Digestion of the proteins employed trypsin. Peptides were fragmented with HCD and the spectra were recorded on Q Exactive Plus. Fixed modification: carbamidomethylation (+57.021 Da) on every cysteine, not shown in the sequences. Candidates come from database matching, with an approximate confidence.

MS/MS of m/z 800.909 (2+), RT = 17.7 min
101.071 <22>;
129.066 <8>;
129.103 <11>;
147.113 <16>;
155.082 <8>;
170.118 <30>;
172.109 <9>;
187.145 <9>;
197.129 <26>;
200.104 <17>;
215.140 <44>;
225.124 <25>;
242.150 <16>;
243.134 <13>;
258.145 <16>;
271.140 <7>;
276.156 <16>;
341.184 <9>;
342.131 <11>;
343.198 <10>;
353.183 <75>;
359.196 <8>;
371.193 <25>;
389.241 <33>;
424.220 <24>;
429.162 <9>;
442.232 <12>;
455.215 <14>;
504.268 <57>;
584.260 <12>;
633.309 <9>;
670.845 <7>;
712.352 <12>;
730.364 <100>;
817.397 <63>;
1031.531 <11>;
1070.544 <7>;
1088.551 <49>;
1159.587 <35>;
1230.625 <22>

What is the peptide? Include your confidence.
ELQAAGK(hib)SPEDLEK 90%

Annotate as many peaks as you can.
immonium Q at 101.07, internal AG at 129.07, y1-H2O at 129.10, y1 at 147.11, internal QA-CO at 172.11, internal QA at 200.10, a2 at 215.14, b2-H2O at 225.12, internal LQ at 242.15, b2 at 243.13, y2-H2O at 258.15, internal QAA at 271.14, y2 at 276.16, internal GK(hib)S-H2O at 341.18, internal PED at 342.13, a3 at 343.20, b3-H2O at 353.18, internal GK(hib)S at 359.20, b3 at 371.19, y3 at 389.24, b4-H2O at 424.22, internal SPED at 429.16, b4 at 442.23, internal PEDL at 455.22, y4 at 504.27, internal PEDLE at 584.26, y5 at 633.31, y12-H2O^2 at 670.85, y6-H2O at 712.35, y6 at 730.36, y7 at 817.40, y8 at 1031.53, y9-H2O at 1070.54, y9 at 1088.55, y10 at 1159.59, y11 at 1230.63

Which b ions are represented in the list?
b2, b3 and b4.

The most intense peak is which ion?
The peak at m/z 730.364 comes from y6, that is, the last 6 residues (PEDLEK), charge 1+.

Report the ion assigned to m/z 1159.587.
It is y10 at m/z 1159.587: the last 10 residues (AGKSPEDLEK), charge 1+.

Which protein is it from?
Glucose-6-phosphate isomerase (Gpi, P06745), residues 448 to 461 (shared; other genes: 1).